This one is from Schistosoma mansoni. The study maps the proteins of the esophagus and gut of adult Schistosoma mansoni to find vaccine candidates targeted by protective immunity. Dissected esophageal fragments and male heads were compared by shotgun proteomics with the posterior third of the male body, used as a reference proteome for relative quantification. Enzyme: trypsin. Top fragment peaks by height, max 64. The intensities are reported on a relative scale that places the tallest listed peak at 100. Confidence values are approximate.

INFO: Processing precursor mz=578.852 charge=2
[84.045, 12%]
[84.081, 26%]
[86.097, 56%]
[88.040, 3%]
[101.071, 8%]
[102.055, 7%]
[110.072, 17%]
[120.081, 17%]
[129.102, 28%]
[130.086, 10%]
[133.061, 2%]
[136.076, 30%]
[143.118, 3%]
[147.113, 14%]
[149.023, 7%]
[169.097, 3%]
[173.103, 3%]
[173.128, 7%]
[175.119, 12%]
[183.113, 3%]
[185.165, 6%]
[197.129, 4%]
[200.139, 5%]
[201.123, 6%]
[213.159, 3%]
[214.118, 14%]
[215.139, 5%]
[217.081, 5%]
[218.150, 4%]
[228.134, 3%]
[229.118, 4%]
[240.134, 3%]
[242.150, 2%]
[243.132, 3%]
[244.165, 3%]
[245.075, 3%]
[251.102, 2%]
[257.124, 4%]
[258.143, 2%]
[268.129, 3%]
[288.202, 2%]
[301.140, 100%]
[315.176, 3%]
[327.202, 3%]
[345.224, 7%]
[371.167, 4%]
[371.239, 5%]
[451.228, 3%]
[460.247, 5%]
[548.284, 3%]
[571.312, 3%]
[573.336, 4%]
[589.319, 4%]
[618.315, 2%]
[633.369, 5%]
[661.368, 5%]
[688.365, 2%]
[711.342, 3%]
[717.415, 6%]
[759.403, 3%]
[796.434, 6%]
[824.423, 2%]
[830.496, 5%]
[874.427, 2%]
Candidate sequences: {"VNLLKEELAK": "99%"}
Calculated mass: 1155.6863 Da
Intensity explained: 38%
Cleavages seen: 6 of 9
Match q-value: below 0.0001
Protein's organism: Schistosoma mansoni
Precursor neutral mass: 1155.689 Da
Stretches of unproven order: V1-N2, E6-L8
Peak assignments:
- E-H2O immonium, 84.05
- K-NH3 immonium, 84.08
- L/I immonium, 86.10
- E immonium, 102.06
- y1-H2O, 129.10
- y1-NH3, 130.09
- y1, 147.11
- y2-H2O, 200.14
- y2-NH3, 201.12
- b2, 214.12
- y2, 218.15
- b3, 327.20
- y5-H2O, 571.31
- y5, 589.32
- y6, 717.42
- y7, 830.50